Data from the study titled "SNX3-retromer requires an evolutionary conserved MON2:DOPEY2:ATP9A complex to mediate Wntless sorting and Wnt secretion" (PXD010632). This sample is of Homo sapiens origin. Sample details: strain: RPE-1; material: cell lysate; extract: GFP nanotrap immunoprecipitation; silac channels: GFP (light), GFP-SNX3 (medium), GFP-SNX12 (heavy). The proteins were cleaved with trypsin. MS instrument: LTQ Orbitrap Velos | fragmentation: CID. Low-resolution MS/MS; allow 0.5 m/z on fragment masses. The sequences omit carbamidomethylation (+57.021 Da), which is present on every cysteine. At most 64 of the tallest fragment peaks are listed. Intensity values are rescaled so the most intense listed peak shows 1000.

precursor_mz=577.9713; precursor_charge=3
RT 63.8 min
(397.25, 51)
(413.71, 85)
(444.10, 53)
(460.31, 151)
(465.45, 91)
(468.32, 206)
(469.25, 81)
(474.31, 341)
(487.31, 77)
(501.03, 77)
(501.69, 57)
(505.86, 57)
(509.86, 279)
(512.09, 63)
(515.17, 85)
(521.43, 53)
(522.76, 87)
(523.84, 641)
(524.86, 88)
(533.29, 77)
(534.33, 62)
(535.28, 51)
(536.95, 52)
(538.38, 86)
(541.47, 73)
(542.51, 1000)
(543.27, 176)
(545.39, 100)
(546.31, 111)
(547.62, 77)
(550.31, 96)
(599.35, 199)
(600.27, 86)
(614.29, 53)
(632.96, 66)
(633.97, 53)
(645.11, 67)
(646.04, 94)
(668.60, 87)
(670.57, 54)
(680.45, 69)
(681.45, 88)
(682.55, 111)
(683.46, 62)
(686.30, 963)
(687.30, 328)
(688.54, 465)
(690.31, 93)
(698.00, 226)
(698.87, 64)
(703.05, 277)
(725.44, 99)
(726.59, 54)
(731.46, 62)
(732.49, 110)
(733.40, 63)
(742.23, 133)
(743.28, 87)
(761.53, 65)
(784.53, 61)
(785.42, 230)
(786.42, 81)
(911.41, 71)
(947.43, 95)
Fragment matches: 397.25 is y4, 468.32 is y5 +A, 599.35 is y6 +M, 686.30 is y7 +S, 785.42 is y8 +V, 550.31 is b4, 947.43 is b8, 474.31 is b8(2+), 523.84 is b9(2+) +V, 632.96 is b11(2+) +SM, 668.60 is b12(2+) +A, 725.44 is b13(2+) +N, 533.29 is b4-NH3, 469.25 is y5 13C, 600.27 is y6 13C, 687.30 is y7 13C, 786.42 is y8 13C
Top candidate: LK[+8.0142]HYGPGWVSMANAGK[+8.0142]
P(correct): 99%
PTMs: a heavy SILAC label on K2 and a heavy SILAC label on K16
Elemental formula: C66[13C]12H118N18[15N]4O20S
Theoretical neutral mass: 1730.8897 Da
Share of listed intensity explained: 40%
Source protein: Peptidyl-prolyl cis-trans isomerase B (PPIB, P23284)
Residues: 130-145
Taxon: Homo sapiens
Precursor neutral mass: 1730.892 Da